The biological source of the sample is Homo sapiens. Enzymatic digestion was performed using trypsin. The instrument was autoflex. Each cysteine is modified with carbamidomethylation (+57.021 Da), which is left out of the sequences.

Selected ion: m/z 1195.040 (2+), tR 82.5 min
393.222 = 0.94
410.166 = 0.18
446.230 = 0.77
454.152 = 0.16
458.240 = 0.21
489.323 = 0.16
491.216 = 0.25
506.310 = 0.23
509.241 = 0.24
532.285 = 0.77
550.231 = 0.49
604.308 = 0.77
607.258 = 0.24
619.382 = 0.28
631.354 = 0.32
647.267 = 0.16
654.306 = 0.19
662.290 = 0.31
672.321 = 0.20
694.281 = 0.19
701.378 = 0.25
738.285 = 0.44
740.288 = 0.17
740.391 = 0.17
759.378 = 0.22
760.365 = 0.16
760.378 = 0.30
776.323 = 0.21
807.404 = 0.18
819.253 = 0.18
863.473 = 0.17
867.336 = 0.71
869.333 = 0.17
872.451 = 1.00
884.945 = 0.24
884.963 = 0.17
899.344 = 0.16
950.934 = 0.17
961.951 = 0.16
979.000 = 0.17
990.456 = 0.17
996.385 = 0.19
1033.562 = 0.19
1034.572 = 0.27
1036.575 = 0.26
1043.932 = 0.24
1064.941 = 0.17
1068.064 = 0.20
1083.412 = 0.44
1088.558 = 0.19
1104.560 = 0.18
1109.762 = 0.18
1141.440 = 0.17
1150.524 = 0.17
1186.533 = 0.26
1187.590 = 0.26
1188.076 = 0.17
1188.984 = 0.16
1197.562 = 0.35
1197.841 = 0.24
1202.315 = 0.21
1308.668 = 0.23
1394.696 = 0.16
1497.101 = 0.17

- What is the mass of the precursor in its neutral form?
  From (m/z − 1.00728) × 2 we get 2388.065 Da.

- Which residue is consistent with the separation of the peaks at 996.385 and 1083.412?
  Between the peaks lies a gap of 87.027, matching serine (S), for which the residue mass is 87.032.

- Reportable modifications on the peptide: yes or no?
  Nope.

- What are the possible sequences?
  FCLEGMEESGSEGLDELIFAR
How sure: near certain, 98%

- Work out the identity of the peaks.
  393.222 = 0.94 y(3)
410.166 = 0.18 none
446.230 = 0.77 none
454.152 = 0.16 none
458.240 = 0.21 none
489.323 = 0.16 none
491.216 = 0.25 none
506.310 = 0.23 y(4)
509.241 = 0.24 none
532.285 = 0.77 none
550.231 = 0.49 b(4)
604.308 = 0.77 none
607.258 = 0.24 b(5)
619.382 = 0.28 y(5)
631.354 = 0.32 none
647.267 = 0.16 none
654.306 = 0.19 none
662.290 = 0.31 none
672.321 = 0.20 none
694.281 = 0.19 none
701.378 = 0.25 none
738.285 = 0.44 b(6)
740.288 = 0.17 none
740.391 = 0.17 none
759.378 = 0.22 none
760.365 = 0.16 none
760.378 = 0.30 none
776.323 = 0.21 none
807.404 = 0.18 none
819.253 = 0.18 none
863.473 = 0.17 y(7)
867.336 = 0.71 b(7)
869.333 = 0.17 none
872.451 = 1.00 none
884.945 = 0.24 none
884.963 = 0.17 none
899.344 = 0.16 none
950.934 = 0.17 none
961.951 = 0.16 none
979.000 = 0.17 none
990.456 = 0.17 none
996.385 = 0.19 b(8)
1033.562 = 0.19 y(9)
1034.572 = 0.27 none
1036.575 = 0.26 none
1043.932 = 0.24 none
1064.941 = 0.17 none
1068.064 = 0.20 none
1083.412 = 0.44 b(9)
1088.558 = 0.19 none
1104.560 = 0.18 none
1109.762 = 0.18 none
1141.440 = 0.17 none
1150.524 = 0.17 none
1186.533 = 0.26 precursor-NH3 2+
1187.590 = 0.26 none
1188.076 = 0.17 none
1188.984 = 0.16 none
1197.562 = 0.35 none
1197.841 = 0.24 none
1202.315 = 0.21 none
1308.668 = 0.23 none
1394.696 = 0.16 none
1497.101 = 0.17 none

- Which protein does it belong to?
  Cytosolic non-specific dipeptidase (CNDP2, Q96KP4), residues 160 to 180.